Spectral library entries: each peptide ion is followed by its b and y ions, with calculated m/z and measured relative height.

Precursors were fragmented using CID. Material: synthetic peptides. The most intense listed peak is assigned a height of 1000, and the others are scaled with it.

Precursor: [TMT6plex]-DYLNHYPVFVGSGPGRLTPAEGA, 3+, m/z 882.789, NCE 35
#1 345.197 <40> = b(1)
#2 436.235 <250> = y(9) 2+
#3 444.209 <250> = y(5)
#4 508.260 <30> = b(2)
#5 518.258 <460> = b(6) 2+
#6 545.257 <50> = y(6)
#7 566.785 <60> = b(7) 2+
#8 616.319 <240> = b(8) 2+
#9 621.345 <50> = b(3)
#10 658.341 <30> = y(7)
#11 689.853 <350> = b(9) 2+
#12 708.367 <40> = y(15) 2+
#13 735.387 <430> = b(4)
#14 739.388 <370> = b(10) 2+
#15 767.898 <180> = b(11) 2+
#16 806.428 <150> = y(17) 2+
#17 811.414 <100> = b(12) 2+
#18 814.442 <20> = y(8)
#19 839.925 <130> = b(13) 2+
#20 871.463 <40> = y(9)
#21 872.446 <140> = b(5)
#22 916.962 <20> = b(15) 2+
#23 956.489 <10> = y(19) 2+
#24 968.516 <170> = y(10)
#25 995.013 <140> = b(16) 2+
#26 1025.537 <160> = y(11)
#27 1035.510 <450> = b(6)
#28 1051.555 <210> = b(17) 2+
#29 1102.078 <1000> = b(18) 2+
#30 1112.569 <130> = y(12)
#31 1150.605 <20> = b(19) 2+
#32 1151.584 <60> = y(22) 2+
#33 1169.591 <440> = y(13)
#34 1186.123 <100> = b(20) 2+
#35 1231.631 <20> = b(8)
#36 1250.645 <40> = b(21) 2+
#37 1268.659 <120> = y(14)
#38 1415.728 <110> = y(15)
#39 1514.796 <10> = y(16)
#40 1611.849 <250> = y(17)
#41 1774.912 <10> = y(18)

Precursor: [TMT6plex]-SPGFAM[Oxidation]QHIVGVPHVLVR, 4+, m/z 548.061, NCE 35
#1 175.119 <62> = y(1)
#2 274.187 <42> = y(2)
#3 312.203 <146> = y(5) 2+
#4 317.202 <62> = b(1)
#5 360.729 <667> = y(6) 2+
#6 387.271 <375> = y(3)
#7 409.256 <104> = y(11) 3+
#8 410.264 <42> = y(7) 2+
#9 414.255 <21> = b(2)
#10 438.774 <62> = y(8) 2+
#11 471.276 <83> = b(3)
#12 486.340 <708> = y(4)
#13 488.309 <208> = y(9) 2+
#14 500.954 <83> = y(13) 3+
#15 524.633 <146> = y(14) 3+
#16 551.271 <146> = b(8) 2+
#17 568.634 <208> = b(14) 3+
#18 573.656 <42> = y(15) 3+
#19 592.663 <83> = y(16) 3+
#20 601.657 <208> = b(15) 3+
#21 607.813 <208> = b(9) 2+
#22 613.380 <104> = y(11) 2+
#23 618.345 <167> = b(4)
#24 623.399 <312> = y(5)
#25 625.014 <125> = y(17) 3+
#26 639.352 <104> = b(16) 3+
#27 657.347 <208> = b(10) 2+
#28 672.375 <83> = b(17) 3+
#29 677.409 <146> = y(12) 2+
#30 685.858 <729> = b(11) 2+
#31 689.382 <229> = b(5)
#32 720.452 <396> = y(6)
#33 735.392 <1000> = b(12) 2+
#34 750.927 <83> = y(13) 2+
#35 783.919 <83> = b(13) 2+
#36 786.446 <21> = y(14) 2+
#37 836.417 <42> = b(6)
#38 852.448 <42> = b(14) 2+
#39 876.541 <62> = y(8)
#40 964.476 <42> = b(7)
#41 975.610 <62> = y(9)

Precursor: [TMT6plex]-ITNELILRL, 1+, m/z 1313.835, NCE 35
#1 444.302 <30> = b(2)
#2 514.371 <80> = y(4)
#3 558.345 <70> = b(3)
#4 627.455 <270> = y(5)
#5 687.387 <470> = b(4)
#6 756.498 <90> = y(6)
#7 800.472 <760> = b(5)
#8 870.541 <80> = y(7)
#9 913.556 <1000> = b(6)
#10 971.588 <60> = y(8)
#11 1026.640 <620> = b(7)
#12 1182.741 <900> = b(8)

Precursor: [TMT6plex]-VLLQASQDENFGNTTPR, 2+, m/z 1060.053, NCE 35
#1 329.239 <320> = b(1)
#2 373.219 <40> = y(3)
#3 442.323 <640> = b(2)
#4 474.267 <50> = y(4)
#5 555.407 <630> = b(3)
#6 588.310 <40> = y(5)
#7 645.331 <200> = y(6)
#8 683.465 <780> = b(4)
#9 754.502 <550> = b(5)
#10 792.400 <180> = y(7)
#11 841.534 <220> = b(6)
#12 906.443 <400> = y(8)
#13 969.593 <180> = b(7)
#14 1035.485 <1000> = y(9)
#15 1084.620 <800> = b(8)
#16 1150.512 <280> = y(10)
#17 1213.663 <220> = b(9)
#18 1278.571 <170> = y(11)
#19 1327.706 <180> = b(10)
#20 1365.603 <710> = y(12)
#21 1436.640 <600> = y(13)
#22 1474.774 <180> = b(11)
#23 1531.795 <70> = b(12)
#24 1564.699 <300> = y(14)
#25 1645.838 <60> = b(13)
#26 1677.783 <290> = y(15)
#27 1746.886 <70> = b(14)
#28 1790.867 <330> = y(16)
#29 1847.934 <70> = b(15)
#30 1944.986 <40> = b(16)

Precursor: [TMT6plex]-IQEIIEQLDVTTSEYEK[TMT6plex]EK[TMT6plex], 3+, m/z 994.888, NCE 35
#1 343.254 <110> = b(1)
#2 376.276 <180> = y(1)
#3 431.792 <170> = y(3) 2+
#4 471.313 <130> = b(2)
#5 496.313 <40> = y(4) 2+
#6 505.318 <90> = y(2)
#7 577.845 <280> = y(5) 2+
#8 600.355 <450> = b(3)
#9 642.366 <60> = y(6) 2+
#10 685.882 <140> = y(7) 2+
#11 713.440 <520> = b(4)
#12 736.406 <190> = y(8) 2+
#13 786.930 <170> = y(9) 2+
#14 826.524 <540> = b(5)
#15 836.464 <1000> = y(10) 2+
#16 862.576 <210> = y(3)
#17 893.977 <360> = y(11) 2+
#18 950.519 <300> = y(12) 2+
#19 955.566 <510> = b(6)
#20 1014.549 <180> = y(13) 2+
#21 1079.070 <140> = y(14) 2+
#22 1083.625 <260> = b(7)
#23 1135.612 <300> = y(15) 2+
#24 1154.682 <250> = y(5)
#25 1192.154 <350> = y(16) 2+
#26 1196.709 <170> = b(8)
#27 1239.673 <170> = b(17) 2+
#28 1256.675 <180> = y(17) 2+
#29 1283.725 <130> = y(6)
#30 1304.194 <270> = b(18) 2+
#31 1311.736 <640> = b(9)
#32 1320.705 <290> = y(18) 2+
#33 1370.757 <220> = y(7)
#34 1410.804 <150> = b(10)
#35 1471.804 <160> = y(8)
#36 1511.852 <40> = b(11)
#37 1572.852 <200> = y(9)
#38 1612.900 <20> = b(12)
#39 1671.921 <50> = y(10)
#40 1786.948 <50> = y(11)
#41 1828.974 <20> = b(14)
#42 1900.031 <20> = y(12)

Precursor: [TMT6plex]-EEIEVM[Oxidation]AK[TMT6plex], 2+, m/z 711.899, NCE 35
#1 347.212 <10> = y(4) 2+
#2 359.213 <410> = b(1)
#3 376.276 <640> = y(1)
#4 411.733 <40> = y(5) 2+
#5 447.313 <330> = y(2)
#6 468.275 <10> = y(6) 2+
#7 488.255 <400> = b(2)
#8 532.797 <50> = y(7) 2+
#9 594.348 <220> = y(3)
#10 601.339 <370> = b(3)
#11 693.417 <1000> = y(4)
#12 730.382 <610> = b(4)
#13 822.459 <300> = y(5)
#14 829.450 <280> = b(5)
#15 935.543 <310> = y(6)
#16 976.486 <130> = b(6)
#17 1047.523 <350> = b(7)
#18 1064.586 <940> = y(7)

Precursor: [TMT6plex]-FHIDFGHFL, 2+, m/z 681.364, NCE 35
#1 279.170 <20> = y(2)
#2 377.239 <20> = b(1)
#3 416.229 <50> = y(3)
#4 473.251 <50> = y(4)
#5 473.753 <10> = b(6) 2+
#6 514.298 <70> = b(2)
#7 542.282 <1000> = b(7) 2+
#8 615.817 <600> = b(8) 2+
#9 620.319 <250> = y(5)
#10 627.382 <60> = b(3)
#11 735.346 <40> = y(6)
#12 742.409 <460> = b(4)
#13 848.430 <10> = y(7)
#14 889.477 <90> = b(5)
#15 946.498 <200> = b(6)
#16 985.489 <20> = y(8)
#17 1083.557 <40> = b(7)

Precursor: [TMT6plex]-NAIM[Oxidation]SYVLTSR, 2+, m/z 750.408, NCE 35
#1 262.151 <150> = y(2)
#2 288.179 <40> = y(5) 2+
#3 344.213 <770> = b(1)
#4 363.199 <190> = y(3)
#5 369.711 <20> = y(6) 2+
#6 415.250 <650> = b(2)
#7 476.283 <440> = y(4)
#8 486.745 <80> = y(8) 2+
#9 528.334 <1000> = b(3)
#10 543.287 <90> = y(9) 2+
#11 575.351 <300> = y(5)
#12 578.805 <40> = y(10) 2+
#13 675.370 <300> = b(4)
#14 738.414 <300> = y(6)
#15 762.402 <150> = b(5)
#16 825.446 <440> = y(7)
#17 925.465 <390> = b(6)
#18 972.482 <440> = y(8)
#19 1024.533 <790> = b(7)
#20 1085.566 <350> = y(9)
#21 1137.618 <550> = b(8)
#22 1156.603 <540> = y(10)
#23 1238.665 <200> = b(9)
#24 1325.697 <280> = b(10)

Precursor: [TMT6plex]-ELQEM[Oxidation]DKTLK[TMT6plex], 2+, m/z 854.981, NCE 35
#1 359.213 <30> = b(1)
#2 376.276 <720> = y(1)
#3 417.268 <20> = y(5) 2+
#4 472.297 <50> = b(2)
#5 489.360 <160> = y(2)
#6 490.786 <60> = y(6) 2+
#7 555.307 <10> = y(7) 2+
#8 560.281 <20> = b(7) 2+
#9 590.407 <30> = y(3)
#10 600.355 <80> = b(3)
#11 610.805 <50> = b(8) 2+
#12 619.337 <40> = y(8) 2+
#13 667.347 <430> = b(9) 2+
#14 675.879 <80> = y(9) 2+
#15 718.502 <40> = y(4)
#16 729.398 <130> = b(4)
#17 833.529 <1000> = y(5)
#18 876.433 <50> = b(5)
#19 980.565 <120> = y(6)
#20 991.460 <60> = b(6)
#21 1109.607 <60> = y(7)
#22 1119.555 <20> = b(7)
#23 1220.603 <190> = b(8)
#24 1237.666 <130> = y(8)
#25 1333.687 <350> = b(9)
#26 1350.750 <90> = y(9)

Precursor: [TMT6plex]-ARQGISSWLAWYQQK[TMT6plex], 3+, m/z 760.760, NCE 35
#1 301.207 <49> = b(1)
#2 376.276 <390> = y(1)
#3 378.240 <24> = b(5) 2+
#4 398.232 <49> = y(4) 2+
#5 421.756 <24> = b(6) 2+
#6 457.308 <24> = b(2)
#7 465.272 <49> = b(7) 2+
#8 491.271 <49> = y(5) 2+
#9 504.334 <342> = y(2)
#10 558.312 <244> = b(8) 2+
#11 583.332 <49> = y(7) 2+
#12 585.367 <122> = b(3)
#13 614.854 <390> = b(9) 2+
#14 632.393 <488> = y(3)
#15 642.388 <49> = b(4)
#16 650.372 <1000> = b(10) 2+
#17 676.372 <98> = y(8) 2+
#18 719.888 <73> = y(9) 2+
#19 743.412 <902> = b(11) 2+
#20 795.456 <561> = y(4)
#21 819.946 <24> = y(11) 2+
#22 824.943 <537> = b(12) 2+
#23 842.505 <49> = b(6)
#24 848.456 <49> = y(12) 2+
#25 888.973 <439> = b(13) 2+
#26 912.486 <24> = y(13) 2+
#27 929.537 <49> = b(7)
#28 953.002 <219> = b(14) 2+
#29 981.536 <293> = y(5)
#30 1052.573 <219> = y(6)
#31 1115.616 <49> = b(8)
#32 1165.657 <49> = y(7)
#33 1228.700 <73> = b(9)
#34 1299.737 <171> = b(10)
#35 1485.816 <49> = b(11)